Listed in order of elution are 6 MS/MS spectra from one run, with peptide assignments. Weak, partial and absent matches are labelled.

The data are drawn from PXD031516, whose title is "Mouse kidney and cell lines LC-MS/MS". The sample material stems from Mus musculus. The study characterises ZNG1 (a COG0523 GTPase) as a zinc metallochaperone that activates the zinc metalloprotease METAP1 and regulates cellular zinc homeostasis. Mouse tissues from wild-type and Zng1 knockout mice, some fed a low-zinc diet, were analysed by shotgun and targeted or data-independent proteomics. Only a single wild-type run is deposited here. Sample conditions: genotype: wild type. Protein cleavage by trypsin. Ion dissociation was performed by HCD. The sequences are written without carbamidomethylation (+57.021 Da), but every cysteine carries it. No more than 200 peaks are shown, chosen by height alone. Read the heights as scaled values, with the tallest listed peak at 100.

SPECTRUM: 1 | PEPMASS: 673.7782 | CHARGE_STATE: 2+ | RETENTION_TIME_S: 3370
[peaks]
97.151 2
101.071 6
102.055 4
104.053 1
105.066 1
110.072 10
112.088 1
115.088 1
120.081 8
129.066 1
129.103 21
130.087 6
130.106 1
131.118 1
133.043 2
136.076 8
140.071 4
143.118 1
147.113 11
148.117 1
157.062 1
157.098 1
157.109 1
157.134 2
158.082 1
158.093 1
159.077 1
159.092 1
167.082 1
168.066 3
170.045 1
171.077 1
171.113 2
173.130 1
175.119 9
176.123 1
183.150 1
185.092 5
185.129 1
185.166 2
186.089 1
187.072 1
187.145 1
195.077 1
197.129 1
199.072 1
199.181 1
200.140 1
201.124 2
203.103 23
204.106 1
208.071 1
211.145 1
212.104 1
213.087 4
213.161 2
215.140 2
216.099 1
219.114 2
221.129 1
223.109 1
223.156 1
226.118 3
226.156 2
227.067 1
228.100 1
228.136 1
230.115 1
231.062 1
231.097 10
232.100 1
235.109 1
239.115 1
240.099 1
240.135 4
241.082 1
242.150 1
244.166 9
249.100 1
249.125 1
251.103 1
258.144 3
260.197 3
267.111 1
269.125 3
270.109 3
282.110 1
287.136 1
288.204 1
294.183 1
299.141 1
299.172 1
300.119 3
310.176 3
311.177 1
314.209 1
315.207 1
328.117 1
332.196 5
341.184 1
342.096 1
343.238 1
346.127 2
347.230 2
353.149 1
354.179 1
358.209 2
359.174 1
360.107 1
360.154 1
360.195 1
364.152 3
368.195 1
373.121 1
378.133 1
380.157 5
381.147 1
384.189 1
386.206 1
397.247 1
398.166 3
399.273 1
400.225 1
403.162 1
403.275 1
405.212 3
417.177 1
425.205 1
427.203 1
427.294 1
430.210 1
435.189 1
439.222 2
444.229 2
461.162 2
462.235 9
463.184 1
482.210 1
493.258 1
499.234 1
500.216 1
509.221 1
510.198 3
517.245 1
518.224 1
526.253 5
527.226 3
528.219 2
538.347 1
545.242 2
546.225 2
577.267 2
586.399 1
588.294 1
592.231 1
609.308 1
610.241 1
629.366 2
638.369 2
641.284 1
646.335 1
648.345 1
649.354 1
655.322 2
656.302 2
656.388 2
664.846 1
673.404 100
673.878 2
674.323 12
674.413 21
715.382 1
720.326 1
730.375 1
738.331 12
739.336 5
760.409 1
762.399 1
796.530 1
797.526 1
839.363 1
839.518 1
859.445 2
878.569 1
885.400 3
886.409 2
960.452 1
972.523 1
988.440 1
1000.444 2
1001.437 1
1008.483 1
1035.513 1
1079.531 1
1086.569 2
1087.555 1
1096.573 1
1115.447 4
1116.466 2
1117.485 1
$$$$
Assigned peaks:
y(1)	147.11
y(3)	439.22
y(4)	526.25
y(5)	641.28
y(6)	738.33
y(7)	885.40
y(8)	1000.44
y(9)	1115.45
b(2)	231.10
b(3)	346.13
y(1)-H2O	129.10
y(1)-NH3	130.09
y(2)-H2O	258.14
y(4)-NH3	509.22
y(6)-H2O	720.33
b(2)-H2O	213.09
b(3)-H2O	328.12
a(2)	203.10
internal PDS-H2O	282.11
internal PDS	300.12
internal EDD-H2O	342.10
internal EDD	360.11
internal DFP	360.15
internal DDF	378.13
internal PDSY	463.18
Imm-E	102.06
Imm-F	120.08
Imm-Y	136.08
y(1)-H2O isotope	130.11
y(1) isotope	148.12
a(2) isotope	204.11
b(2) isotope	232.10
y(6) isotope	739.34
y(7) isotope	886.41
Hits:
#1 TEDDFPDSYEK isolated at M+1, probability 99%
Calculated monoisotopic mass: 1344.5358 Da; Measured neutral mass: 1345.542 Da (M+1 peak)

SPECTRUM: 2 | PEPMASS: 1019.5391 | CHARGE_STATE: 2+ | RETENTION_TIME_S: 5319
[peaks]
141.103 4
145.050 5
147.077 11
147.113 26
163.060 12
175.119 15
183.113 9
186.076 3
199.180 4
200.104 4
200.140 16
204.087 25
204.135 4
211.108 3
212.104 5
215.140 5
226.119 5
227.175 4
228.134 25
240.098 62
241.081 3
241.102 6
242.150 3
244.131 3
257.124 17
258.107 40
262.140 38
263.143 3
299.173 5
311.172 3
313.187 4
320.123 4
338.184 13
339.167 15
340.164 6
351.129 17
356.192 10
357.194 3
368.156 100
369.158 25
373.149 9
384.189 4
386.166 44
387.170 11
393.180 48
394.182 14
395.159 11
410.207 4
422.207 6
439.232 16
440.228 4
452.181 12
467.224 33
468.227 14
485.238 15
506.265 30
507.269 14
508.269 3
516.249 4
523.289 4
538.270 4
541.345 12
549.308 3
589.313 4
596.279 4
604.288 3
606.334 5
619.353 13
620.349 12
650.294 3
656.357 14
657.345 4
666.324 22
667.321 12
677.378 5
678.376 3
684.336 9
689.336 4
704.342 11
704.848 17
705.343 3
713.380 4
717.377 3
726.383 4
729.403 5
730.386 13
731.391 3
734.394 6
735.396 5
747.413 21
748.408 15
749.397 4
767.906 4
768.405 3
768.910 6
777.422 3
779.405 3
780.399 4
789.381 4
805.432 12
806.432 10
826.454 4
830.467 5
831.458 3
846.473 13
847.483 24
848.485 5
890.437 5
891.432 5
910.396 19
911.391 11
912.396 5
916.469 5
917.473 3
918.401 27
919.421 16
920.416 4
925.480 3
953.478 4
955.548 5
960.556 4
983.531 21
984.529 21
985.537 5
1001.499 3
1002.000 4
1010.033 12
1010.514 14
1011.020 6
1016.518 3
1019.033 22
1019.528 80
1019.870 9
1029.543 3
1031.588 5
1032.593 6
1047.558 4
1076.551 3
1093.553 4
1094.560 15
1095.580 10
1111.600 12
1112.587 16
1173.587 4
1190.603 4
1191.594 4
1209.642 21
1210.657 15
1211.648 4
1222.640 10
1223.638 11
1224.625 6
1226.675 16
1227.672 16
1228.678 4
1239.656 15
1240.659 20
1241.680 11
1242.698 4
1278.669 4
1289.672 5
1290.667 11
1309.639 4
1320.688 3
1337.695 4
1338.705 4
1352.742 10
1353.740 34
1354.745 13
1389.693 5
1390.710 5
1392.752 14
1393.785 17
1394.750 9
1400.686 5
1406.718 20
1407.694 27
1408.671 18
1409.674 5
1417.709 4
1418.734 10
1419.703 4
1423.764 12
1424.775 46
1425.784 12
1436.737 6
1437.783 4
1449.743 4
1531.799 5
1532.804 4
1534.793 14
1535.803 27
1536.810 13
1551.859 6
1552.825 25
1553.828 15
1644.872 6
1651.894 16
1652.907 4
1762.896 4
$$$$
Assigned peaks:
y(1)	147.11
y(2)	262.14
y(3)	393.18
y(4)	506.27
y(5)	619.35
y(6)	747.41
y(7)	846.47
y(8)	983.53
y(9)	1111.60
y(10)	1239.66
y(11)	1352.74
y(12)	1423.76
y(13)	1551.86
b(2)	258.11
b(3)	386.17
b(4)	485.24
b(6)	684.34
b(8)	925.48
b(10)	1190.60
b(11)	1289.67
b(12)	1417.71
y(2)-H2O	244.13
y(6)-H2O	729.40
y(6)-NH3	730.39
y(9)-NH3	1094.56
y(10)-NH3	1222.64
y(12)-NH3	1406.72
y(13)-NH3	1534.79
y(13)-NH3++	767.91
b(2)-H2O	240.10
b(2)-NH3	241.08
b(3)-H2O	368.16
b(4)-H2O	467.22
b(5)-NH3	596.28
b(6)-H2O	666.32
b(7)-H2O	779.41
b(7)-NH3	780.40
b(10)-NH3	1173.59
b(12)-NH3	1400.69
prec-NH3++	1010.03
internal LL-CO	199.18
internal QA	200.10
internal QV-CO	200.14
internal LL	227.18
internal QV	228.13
internal LQ	242.15
internal QQ	257.12
internal VQA	299.17
internal QAL	313.19
internal QQV	356.19
internal QQH	394.18
internal LQQH	507.27
b(2)-H2O isotope	241.10
y(2) isotope	263.14
internal QQV isotope	357.19
b(3)-H2O isotope	369.16
b(3) isotope	387.17
b(4)-H2O isotope	468.23
internal LQQH isotope	508.27
b(6)-H2O isotope	667.32
y(6)-NH3 isotope	731.39
y(13)-NH3++ isotope	768.41
y(13)-NH3++ 2nd isotope	768.91
y(7) isotope	847.48
y(7) 2nd isotope	848.49
y(8) isotope	984.53
y(8) 2nd isotope	985.54
y(10)-NH3 isotope	1223.64
y(10) isotope	1240.66
b(11) isotope	1290.67
y(11) isotope	1353.74
y(11) 2nd isotope	1354.75
y(12) isotope	1424.78
y(12) 2nd isotope	1425.78
y(13)-NH3 isotope	1535.80
y(13)-NH3 2nd isotope	1536.81
Hits:
#1 EQQVQALQQHVQLLMDK isolated at M+2, probability 45%
#2 EQQVQALQ(deam)QHVQLLMDK isolated at M+1, probability 40%
#3 EQQVQALQQ(deam)HVQLLMDK isolated at M+1, probability 15%
Measured neutral mass: 2037.064 Da (M+2 peak)

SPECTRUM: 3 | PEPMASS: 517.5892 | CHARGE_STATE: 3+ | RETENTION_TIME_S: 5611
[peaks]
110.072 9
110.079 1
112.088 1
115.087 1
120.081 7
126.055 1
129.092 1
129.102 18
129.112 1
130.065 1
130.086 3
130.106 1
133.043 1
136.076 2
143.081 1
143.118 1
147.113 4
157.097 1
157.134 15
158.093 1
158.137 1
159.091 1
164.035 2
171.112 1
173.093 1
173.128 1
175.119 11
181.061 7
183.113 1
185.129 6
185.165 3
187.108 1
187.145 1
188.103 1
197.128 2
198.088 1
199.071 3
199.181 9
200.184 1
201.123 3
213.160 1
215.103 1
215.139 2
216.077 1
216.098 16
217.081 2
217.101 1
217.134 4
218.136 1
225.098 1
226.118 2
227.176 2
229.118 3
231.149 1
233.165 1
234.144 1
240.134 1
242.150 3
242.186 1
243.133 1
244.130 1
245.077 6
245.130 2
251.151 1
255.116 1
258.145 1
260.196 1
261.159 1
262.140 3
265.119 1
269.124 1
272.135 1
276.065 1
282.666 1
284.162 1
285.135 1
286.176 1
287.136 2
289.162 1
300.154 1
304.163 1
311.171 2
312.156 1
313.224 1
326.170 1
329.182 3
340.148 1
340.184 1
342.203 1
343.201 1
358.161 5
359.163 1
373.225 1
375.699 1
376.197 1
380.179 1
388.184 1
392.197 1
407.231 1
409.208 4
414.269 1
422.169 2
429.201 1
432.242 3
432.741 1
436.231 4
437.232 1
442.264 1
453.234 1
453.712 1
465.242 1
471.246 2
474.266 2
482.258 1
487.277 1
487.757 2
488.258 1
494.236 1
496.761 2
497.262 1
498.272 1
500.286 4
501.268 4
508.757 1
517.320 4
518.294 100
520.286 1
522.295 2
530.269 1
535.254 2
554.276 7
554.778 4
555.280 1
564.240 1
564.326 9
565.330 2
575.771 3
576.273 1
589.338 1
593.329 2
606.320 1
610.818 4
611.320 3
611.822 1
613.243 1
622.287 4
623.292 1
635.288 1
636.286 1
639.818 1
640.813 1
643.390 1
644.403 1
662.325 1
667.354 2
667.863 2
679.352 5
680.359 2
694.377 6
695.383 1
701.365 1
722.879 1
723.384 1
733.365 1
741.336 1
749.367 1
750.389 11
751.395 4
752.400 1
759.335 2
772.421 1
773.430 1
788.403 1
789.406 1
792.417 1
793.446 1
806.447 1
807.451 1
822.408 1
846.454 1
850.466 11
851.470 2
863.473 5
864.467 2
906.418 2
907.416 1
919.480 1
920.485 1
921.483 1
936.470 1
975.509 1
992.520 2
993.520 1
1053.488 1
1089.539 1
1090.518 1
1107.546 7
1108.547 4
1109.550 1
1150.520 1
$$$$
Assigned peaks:
y(1)	147.11
y(2)	262.14
y(3)	422.17
y(4)	535.25
y(5)	622.29
y(6)++	380.18
y(7)	906.42
y(7)++	453.71
y(8)	1053.49
y(9)++	575.77
y(10)++	639.82
b(4)	498.27
b(6)	792.42
b(7)++	465.24
b(8)++	508.76
y(1)-H2O	129.10
y(1)-NH3	130.09
y(2)-H2O	244.13
y(6)-H2O	741.34
b(2)-H2O	255.12
a(2)	245.13
a(3)	373.23
Imm-H	110.07
Imm-F	120.08
Imm-C(cam)	133.04
y(9)++ isotope	576.27
y(5) isotope	623.29
y(7) isotope	907.42
Hits:
#1 (fo)-MIKPFFHSLCDK, probability 20%
#2 MIK(fo)PFFHSLCDK, probability 15%
Measured neutral mass: 1549.746 Da

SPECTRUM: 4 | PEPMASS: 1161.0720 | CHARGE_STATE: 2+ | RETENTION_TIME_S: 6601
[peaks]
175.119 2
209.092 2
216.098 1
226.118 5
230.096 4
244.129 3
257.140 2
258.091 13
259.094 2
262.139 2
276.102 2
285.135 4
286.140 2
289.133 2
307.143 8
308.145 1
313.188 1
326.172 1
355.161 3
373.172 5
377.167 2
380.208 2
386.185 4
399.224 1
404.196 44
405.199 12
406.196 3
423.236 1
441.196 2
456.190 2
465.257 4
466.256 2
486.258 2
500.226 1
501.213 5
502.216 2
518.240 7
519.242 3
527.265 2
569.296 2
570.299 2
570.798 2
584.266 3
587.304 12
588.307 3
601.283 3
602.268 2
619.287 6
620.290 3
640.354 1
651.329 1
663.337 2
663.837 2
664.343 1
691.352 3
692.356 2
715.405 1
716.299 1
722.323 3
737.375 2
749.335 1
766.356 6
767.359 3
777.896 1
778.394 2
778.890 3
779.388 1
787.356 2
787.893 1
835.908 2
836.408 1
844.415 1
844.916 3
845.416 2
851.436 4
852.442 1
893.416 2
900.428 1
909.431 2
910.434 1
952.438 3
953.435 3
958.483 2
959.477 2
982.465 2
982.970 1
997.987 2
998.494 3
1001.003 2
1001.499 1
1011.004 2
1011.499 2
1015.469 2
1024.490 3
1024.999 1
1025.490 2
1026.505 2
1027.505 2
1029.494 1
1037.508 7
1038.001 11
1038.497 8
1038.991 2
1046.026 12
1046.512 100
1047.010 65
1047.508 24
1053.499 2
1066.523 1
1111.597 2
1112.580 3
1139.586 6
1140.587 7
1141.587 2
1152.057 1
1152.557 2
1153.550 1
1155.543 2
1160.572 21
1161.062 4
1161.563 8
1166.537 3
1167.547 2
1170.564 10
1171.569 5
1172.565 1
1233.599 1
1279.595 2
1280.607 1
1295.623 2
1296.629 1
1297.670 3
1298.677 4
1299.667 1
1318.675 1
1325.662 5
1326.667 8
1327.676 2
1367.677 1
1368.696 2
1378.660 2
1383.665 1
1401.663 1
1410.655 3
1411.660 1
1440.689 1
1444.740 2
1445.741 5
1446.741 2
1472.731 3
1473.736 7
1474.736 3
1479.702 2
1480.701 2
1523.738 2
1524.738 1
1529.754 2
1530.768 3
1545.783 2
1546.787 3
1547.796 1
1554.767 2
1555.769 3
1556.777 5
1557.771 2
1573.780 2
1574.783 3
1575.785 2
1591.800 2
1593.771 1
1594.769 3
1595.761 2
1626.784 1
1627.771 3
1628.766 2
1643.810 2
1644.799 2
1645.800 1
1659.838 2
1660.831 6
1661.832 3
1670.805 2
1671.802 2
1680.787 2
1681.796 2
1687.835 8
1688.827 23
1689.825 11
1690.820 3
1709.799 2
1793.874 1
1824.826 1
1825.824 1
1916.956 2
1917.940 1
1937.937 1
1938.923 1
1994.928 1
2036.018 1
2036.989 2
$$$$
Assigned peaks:
y(1)	175.12
y(6)	722.32
y(11)	1279.60
y(12)	1378.66
y(13)	1479.70
y(14)	1593.77
y(15)	1680.79
y(16)	1793.87
y(18)	2036.02
b(2)	285.14
b(4)	527.27
b(5)	640.35
b(18)++	1038.00
b(3)-H2O	380.21
b(10)-NH3++	569.30
b(18)-NH3++	1029.49
a(2)	257.14
prec-NH3++	1152.06
prec++	1160.57
b(2) isotope	286.14
b(18)++ isotope	1038.50
b(18)++ 2nd isotope	1038.99
prec-NH3++ isotope	1152.56
y(11) isotope	1280.61
y(13) isotope	1480.70
y(14) isotope	1594.77
y(14) 2nd isotope	1595.76
y(15) isotope	1681.80
Hits:
#1 HFLELSNTVLSLEDCSQTAR isolated at M+1, probability 45%
Measured neutral mass: 2320.129 Da (M+1 peak)

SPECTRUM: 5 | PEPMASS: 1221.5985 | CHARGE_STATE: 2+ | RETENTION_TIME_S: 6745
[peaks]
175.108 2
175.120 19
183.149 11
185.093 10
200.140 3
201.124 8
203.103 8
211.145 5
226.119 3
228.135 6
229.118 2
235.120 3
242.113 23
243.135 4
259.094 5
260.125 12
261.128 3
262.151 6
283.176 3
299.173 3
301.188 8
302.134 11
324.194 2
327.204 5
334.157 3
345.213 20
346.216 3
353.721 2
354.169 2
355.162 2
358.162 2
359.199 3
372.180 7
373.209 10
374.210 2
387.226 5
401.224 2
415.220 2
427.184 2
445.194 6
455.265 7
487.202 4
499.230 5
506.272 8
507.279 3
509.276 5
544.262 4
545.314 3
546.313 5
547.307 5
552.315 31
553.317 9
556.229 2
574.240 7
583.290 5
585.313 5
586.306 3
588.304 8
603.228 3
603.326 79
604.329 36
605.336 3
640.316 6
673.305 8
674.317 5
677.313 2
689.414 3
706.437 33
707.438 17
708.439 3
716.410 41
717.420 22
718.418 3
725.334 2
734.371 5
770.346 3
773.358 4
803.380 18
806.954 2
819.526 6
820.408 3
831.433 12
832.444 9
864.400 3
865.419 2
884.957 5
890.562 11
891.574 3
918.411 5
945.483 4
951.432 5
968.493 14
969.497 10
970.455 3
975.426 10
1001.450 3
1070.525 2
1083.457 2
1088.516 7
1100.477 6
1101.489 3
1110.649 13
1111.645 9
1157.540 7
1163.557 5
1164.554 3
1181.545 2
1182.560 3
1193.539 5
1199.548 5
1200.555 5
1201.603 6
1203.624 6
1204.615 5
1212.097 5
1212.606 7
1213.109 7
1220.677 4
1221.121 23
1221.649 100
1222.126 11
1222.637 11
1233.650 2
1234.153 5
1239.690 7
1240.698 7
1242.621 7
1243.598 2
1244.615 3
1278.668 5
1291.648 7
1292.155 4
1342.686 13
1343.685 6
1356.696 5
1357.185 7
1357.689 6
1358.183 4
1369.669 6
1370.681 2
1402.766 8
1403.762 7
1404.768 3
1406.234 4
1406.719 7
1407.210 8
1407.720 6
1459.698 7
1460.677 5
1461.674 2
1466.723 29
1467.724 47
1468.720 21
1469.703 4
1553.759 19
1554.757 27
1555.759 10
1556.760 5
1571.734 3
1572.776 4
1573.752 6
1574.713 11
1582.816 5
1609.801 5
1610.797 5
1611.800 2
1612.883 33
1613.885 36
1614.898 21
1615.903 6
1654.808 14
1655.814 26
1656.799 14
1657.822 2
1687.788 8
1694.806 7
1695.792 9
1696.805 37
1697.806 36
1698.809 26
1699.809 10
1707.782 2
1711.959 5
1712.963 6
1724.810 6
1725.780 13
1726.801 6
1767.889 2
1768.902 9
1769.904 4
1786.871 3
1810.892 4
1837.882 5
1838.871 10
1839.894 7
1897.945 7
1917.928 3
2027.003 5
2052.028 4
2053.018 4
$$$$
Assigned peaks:
y(1)	175.12
y(2)	262.15
y(4)	506.27
y(5)	603.33
y(6)	716.41
y(7)	831.43
y(8)	968.49
y(11)	1369.67
y(12)	1466.72
y(13)	1553.76
y(14)	1654.81
y(15)	1767.89
b(3)	302.13
b(4)	415.22
b(5)	544.26
b(6)	673.31
b(16)	1837.88
y(5)-H2O	585.31
y(5)-NH3	586.31
b(11)-NH3	1182.56
a(4)	387.23
prec-NH3++	1212.10
internal DIE	358.16
internal SDIE	445.19
internal LPPF	455.27
internal DIEE	487.20
y(4) isotope	507.28
y(5) isotope	604.33
y(5) 2nd isotope	605.34
y(6) isotope	717.42
y(6) 2nd isotope	718.42
y(7) isotope	832.44
y(8) isotope	969.50
prec-NH3++ isotope	1212.61
prec-NH3++ 2nd isotope	1213.11
y(11) isotope	1370.68
y(12) isotope	1467.72
y(12) 2nd isotope	1468.72
y(13) isotope	1554.76
y(13) 2nd isotope	1555.76
y(13) 3rd isotope	1556.76
y(14) isotope	1655.81
y(15) isotope	1768.90
y(15) 2nd isotope	1769.90
b(16) isotope	1838.87
Hits:
#1 VSDIEELTSPQCLHDLPPFSR isolated at M+2, probability 99%
Calculated monoisotopic mass: 2439.1740 Da; Measured neutral mass: 2441.182 Da (M+2 peak)

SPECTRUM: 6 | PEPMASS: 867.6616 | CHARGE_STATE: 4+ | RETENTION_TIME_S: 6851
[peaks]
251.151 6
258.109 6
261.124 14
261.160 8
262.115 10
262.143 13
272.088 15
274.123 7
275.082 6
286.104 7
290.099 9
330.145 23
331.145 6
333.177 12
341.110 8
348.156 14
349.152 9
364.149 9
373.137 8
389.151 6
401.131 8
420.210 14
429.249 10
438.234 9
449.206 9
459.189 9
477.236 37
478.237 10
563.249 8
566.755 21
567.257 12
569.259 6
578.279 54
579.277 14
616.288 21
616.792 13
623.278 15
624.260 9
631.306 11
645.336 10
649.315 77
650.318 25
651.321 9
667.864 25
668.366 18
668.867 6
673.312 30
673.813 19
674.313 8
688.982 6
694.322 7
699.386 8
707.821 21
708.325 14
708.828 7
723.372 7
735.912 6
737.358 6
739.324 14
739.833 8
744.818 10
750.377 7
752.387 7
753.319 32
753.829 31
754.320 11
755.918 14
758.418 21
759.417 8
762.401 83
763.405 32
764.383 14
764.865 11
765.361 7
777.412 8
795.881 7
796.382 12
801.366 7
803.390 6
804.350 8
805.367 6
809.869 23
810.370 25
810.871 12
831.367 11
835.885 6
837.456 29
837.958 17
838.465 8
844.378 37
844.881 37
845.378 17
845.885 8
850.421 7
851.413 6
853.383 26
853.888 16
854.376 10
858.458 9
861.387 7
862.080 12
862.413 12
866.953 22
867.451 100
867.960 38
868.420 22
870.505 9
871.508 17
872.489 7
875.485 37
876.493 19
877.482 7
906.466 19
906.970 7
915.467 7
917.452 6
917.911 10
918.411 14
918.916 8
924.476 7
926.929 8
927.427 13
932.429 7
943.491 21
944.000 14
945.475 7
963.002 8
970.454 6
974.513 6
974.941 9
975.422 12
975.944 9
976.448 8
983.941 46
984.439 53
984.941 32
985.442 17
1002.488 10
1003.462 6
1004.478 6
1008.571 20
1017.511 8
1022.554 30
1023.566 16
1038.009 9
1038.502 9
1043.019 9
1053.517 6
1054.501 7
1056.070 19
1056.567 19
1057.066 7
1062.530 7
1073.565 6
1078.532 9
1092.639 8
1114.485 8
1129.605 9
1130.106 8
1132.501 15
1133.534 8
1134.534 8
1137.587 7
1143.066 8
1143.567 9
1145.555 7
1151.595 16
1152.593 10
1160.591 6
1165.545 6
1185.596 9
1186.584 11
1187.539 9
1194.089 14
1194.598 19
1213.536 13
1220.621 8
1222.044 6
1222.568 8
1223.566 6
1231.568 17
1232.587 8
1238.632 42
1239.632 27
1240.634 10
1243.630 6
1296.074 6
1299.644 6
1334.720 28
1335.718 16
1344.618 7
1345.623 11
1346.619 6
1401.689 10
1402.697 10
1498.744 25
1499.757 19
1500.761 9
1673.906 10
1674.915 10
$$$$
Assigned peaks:
y(5)	645.34
y(6)	758.42
y(7)	871.51
y(8)	1008.57
y(11)	1334.72
y(11)++	667.86
y(14)	1673.91
y(14)++	837.46
y(16)++	943.49
y(18)++	1056.07
y(19)++	1129.61
y(23)+++	915.47
b(3)	290.10
b(3)-H2O	272.09
b(4)-H2O	401.13
b(22)-NH3++	1222.04
y(11)++ isotope	668.37
y(11)++ 2nd isotope	668.87
y(6) isotope	759.42
y(14)++ isotope	837.96
y(14)++ 2nd isotope	838.47
y(16)++ isotope	944.00
y(18)++ isotope	1056.57
y(18)++ 2nd isotope	1057.07
y(19)++ isotope	1130.11
y(11) isotope	1335.72
y(14) isotope	1674.92
Hits:
#1 SDSESSMEQ(deam)VEFPKPDPLEPTQHLLNQLDR, probability 65%
#2 SDSESSMEQVEFPKPDPLEPTQHLLNQLDR isolated at M+1, probability 20%
Measured neutral mass: 3466.617 Da